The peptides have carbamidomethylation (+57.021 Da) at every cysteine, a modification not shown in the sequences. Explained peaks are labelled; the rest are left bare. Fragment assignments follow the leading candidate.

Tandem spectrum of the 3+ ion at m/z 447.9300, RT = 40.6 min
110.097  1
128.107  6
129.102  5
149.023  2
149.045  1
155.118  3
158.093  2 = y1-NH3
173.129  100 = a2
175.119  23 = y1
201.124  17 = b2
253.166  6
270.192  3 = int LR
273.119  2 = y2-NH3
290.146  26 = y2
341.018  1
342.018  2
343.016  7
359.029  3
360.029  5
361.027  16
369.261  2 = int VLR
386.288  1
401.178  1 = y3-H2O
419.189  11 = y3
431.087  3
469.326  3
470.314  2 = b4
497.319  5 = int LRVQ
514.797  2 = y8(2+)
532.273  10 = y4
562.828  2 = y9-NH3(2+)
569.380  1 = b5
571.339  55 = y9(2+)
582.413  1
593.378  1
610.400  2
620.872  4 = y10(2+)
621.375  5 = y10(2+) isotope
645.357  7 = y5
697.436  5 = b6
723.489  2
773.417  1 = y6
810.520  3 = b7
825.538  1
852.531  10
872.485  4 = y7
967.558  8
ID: TVLRVQLLEDR (probable)
Modifications: none
Theoretical neutral mass: 1340.7776 Da
Cleavages seen: 10 of 10
Taxon: Homo sapiens
Measured neutral mass: 1340.768 Da

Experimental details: Organism: Homo sapiens. Cleaved with trypsin. Fragmentation = HCD.